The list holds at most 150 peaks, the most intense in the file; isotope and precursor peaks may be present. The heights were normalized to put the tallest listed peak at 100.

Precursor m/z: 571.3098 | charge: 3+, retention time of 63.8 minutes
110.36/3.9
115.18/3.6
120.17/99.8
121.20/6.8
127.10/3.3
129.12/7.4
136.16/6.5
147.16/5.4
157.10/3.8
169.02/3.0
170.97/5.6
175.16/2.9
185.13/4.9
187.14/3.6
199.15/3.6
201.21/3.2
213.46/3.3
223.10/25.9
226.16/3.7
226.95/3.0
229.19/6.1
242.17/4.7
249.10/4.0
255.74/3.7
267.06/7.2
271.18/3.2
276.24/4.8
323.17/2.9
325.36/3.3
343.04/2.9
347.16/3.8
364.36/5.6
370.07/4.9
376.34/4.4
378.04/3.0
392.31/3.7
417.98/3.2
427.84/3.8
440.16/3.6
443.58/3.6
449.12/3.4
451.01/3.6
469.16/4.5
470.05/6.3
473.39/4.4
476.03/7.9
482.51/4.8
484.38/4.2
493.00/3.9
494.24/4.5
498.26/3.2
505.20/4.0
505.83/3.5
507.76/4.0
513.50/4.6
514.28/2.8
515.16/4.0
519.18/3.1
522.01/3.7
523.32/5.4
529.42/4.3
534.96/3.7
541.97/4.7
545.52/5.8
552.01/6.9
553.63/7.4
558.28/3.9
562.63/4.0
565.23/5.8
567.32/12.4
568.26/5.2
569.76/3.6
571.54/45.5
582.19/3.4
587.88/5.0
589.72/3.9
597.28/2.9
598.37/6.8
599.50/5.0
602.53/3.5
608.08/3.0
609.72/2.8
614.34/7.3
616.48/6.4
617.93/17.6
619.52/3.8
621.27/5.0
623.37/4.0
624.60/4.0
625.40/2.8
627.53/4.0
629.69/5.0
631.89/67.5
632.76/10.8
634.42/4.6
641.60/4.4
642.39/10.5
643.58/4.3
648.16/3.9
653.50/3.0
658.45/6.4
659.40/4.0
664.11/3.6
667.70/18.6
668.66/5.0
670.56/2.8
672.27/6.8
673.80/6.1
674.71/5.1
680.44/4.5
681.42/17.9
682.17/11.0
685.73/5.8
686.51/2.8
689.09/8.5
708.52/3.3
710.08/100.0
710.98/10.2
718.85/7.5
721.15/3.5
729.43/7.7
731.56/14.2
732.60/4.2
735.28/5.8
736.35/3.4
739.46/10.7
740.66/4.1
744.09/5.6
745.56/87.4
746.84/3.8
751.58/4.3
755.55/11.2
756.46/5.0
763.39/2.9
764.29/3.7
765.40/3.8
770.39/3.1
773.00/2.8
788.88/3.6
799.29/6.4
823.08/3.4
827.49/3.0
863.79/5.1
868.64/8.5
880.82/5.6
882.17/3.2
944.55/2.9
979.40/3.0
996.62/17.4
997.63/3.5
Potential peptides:
1. VREISGIIQHEVGAFG, high, 99%
Modified residues: none
Calculated mass: 1710.9053 Da
Matched intensity: 40%
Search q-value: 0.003
Neutral mass: 1710.908 Da
Stretches of unproven order: V1-G6, H10-E11, F15-G16
What each peak is:
immonium F: 120.17
y2: 223.10
b10++ or b5-H2O: 567.32
b11++: 631.89
b6: 642.39
b6 13C: 643.58
b12++: 681.42
b13++: 710.08
b14++: 745.56
b7: 755.55
b7 13C: 756.46
b8: 868.64
b9: 996.62
b9 13C: 997.63

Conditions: The sample derives from Methylorubrum extorquens PA1. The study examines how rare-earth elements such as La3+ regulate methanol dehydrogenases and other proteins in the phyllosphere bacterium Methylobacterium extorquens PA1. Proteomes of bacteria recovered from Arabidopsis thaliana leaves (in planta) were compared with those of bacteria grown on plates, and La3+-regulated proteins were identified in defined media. Recorded for this sample: strain: PA1; material: bacterial cells. Protease for the digest: trypsin. MS instrument: Orbitrap Fusion | fragmentation: HCD. Fragments were measured at unit resolution, so match them within 0.5 m/z.